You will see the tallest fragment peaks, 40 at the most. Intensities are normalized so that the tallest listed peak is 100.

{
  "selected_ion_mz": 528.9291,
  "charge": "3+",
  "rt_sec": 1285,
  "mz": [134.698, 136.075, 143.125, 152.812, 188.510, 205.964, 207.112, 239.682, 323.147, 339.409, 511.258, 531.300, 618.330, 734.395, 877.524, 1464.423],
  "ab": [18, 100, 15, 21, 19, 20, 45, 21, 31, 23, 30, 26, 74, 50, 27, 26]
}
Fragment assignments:
| m/z | ion |
|---|---|
| 136.075 | immonium Y |
| 207.112 | a2 |
| 531.300 | y5 |
| 618.330 | y6 |
Match: YADKPAGTYSGGNKR (60%) or none of these (40%)
Measured neutral mass: 1583.765 Da

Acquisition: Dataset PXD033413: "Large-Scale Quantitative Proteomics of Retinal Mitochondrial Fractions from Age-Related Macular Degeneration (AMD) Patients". This one is from Homo sapiens. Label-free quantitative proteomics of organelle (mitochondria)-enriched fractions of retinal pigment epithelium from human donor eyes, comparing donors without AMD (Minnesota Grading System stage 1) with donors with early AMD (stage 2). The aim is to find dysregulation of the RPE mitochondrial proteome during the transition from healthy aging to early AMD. Sample conditions: material: retinal pigment epithelium, organelle-enriched fraction; clinical group: early AMD (Minnesota Grading System stage 2). The protease here was trypsin. The instrument was Orbitrap Fusion Lumos.